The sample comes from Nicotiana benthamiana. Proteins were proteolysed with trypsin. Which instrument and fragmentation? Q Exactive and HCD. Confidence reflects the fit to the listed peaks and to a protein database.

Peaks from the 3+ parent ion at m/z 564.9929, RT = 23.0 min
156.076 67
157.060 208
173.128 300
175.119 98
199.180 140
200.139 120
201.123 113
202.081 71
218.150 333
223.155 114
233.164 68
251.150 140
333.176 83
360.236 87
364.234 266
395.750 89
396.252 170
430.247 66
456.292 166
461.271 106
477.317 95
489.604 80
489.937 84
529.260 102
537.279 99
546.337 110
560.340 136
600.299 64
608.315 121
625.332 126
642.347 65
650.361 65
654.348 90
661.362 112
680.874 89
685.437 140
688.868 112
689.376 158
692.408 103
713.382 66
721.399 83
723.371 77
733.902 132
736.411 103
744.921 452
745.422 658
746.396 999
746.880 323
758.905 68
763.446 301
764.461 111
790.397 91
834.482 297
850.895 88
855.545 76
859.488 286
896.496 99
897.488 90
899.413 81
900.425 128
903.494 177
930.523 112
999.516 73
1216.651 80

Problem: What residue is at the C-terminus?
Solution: K (lysine).

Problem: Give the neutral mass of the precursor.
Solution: Neutral mass: 1691.957 Da; formula: (m/z − 1.00728) × 3.

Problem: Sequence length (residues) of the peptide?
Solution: The peptide is 16 residues long.

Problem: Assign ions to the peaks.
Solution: 218.150 (y2), 333.176 (y3), 461.271 (y4), 560.340 (y5), 689.376 (y6), 746.396 (y7), 859.488 (y8), 430.247 (y8^2), 930.523 (y9), 1216.651 (y12), 733.902 (y14^2), 489.604 (y14^3), 364.234 (b3), 477.317 (b4), 692.408 (b6), 763.446 (b7), 834.482 (b8), 200.139 (y2-H2O), 201.123 (y2-NH3), 546.337 (b5-H2O), 199.180 (a2), 223.155 (internal IH-CO), 251.150 (internal IH), 489.937 (y14^3 iso1)

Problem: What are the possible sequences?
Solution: LIHISQAALGEVKDAK, secure
Another precursor seems to contribute: VLRDNIQGITKPAIR [z=3] - 175.119 (y1), 456.292 (y4), 685.437 (y6), 855.545 (y8), 896.496 (b8)